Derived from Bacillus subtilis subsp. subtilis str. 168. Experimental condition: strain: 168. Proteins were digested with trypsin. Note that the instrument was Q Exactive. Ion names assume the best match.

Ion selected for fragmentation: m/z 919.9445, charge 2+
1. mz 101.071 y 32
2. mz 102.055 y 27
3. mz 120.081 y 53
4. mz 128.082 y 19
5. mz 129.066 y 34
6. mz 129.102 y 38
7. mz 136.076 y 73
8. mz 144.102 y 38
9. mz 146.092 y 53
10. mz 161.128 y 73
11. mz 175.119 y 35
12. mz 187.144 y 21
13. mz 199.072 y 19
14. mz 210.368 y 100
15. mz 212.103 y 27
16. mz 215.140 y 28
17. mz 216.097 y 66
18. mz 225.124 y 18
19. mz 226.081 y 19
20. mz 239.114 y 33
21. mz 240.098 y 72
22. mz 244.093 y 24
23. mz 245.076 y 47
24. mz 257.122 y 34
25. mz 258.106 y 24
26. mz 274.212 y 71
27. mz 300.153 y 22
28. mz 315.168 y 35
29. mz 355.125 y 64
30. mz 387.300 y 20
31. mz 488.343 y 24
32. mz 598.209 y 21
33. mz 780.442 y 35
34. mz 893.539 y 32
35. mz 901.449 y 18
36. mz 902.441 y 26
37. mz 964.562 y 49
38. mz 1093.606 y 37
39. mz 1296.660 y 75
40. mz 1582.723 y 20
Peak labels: no ion series assigned
First choice: no peptide assigned